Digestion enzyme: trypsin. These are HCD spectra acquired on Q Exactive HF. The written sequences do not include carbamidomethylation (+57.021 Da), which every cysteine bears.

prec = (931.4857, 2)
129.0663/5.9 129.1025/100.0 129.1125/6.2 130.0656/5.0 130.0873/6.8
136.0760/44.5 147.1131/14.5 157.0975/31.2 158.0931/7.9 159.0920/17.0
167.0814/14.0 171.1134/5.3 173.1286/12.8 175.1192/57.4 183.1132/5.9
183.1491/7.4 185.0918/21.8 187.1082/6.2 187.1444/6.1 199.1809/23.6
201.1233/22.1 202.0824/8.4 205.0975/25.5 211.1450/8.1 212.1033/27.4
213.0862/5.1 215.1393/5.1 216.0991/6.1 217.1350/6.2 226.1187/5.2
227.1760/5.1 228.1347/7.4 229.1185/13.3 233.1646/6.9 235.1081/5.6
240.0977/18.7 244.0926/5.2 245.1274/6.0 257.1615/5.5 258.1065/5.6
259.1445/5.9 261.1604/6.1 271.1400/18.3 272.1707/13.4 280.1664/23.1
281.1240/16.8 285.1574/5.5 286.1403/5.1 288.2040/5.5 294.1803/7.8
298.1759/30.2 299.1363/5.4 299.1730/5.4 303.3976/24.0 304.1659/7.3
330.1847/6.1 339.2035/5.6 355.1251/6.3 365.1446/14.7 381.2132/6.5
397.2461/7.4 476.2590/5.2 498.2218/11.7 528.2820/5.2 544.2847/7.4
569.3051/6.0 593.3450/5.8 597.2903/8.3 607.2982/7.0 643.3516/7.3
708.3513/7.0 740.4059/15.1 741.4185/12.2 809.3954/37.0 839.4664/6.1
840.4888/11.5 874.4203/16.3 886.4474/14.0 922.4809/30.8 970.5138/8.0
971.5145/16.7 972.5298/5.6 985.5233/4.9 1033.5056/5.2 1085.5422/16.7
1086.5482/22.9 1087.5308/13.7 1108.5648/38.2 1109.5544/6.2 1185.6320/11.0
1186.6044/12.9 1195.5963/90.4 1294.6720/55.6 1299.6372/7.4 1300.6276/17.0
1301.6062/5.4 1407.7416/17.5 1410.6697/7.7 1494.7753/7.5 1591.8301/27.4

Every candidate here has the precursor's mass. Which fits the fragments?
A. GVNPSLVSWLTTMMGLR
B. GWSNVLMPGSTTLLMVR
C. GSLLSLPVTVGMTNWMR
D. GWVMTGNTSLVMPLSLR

A; GVNPSLVSWLTTMMGLR. Per candidate, the matched b and y ions number 15 for A, 1 for B, 1 for C and 2 for D.

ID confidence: almost certain
Annotated peaks: {"175.1192": "y1", "288.2040": "y2", "476.2590": "y4", "607.2982": "y5", "708.3513": "y6", "809.3954": "y7", "922.4809": "y8", "1108.5648": "y9", "1195.5963": "y10", "1294.6720": "y11", "1407.7416": "y12", "1494.7753": "y13", "1591.8301": "y14", "157.0975": "b2", "271.1400": "b3", "158.0931": "y1-NH3", "129.1025": "a2", "280.1664": "int. PSL-H2O", "281.1240": "int. NPS-H2O", "298.1759": "int. PSL", "299.1363": "int. NPS", "397.2461": "int. PSLV", "129.1125": "imm R", "159.0920": "imm W"}
Likely co-fragmented peptide: FGVEQDVDMVFASFIR, charge 2, m/z 930.46; its peaks: b2 205.0975, b3 304.1659, y6 740.4059, y8 970.5138, y9 1085.5422, y11 1299.6372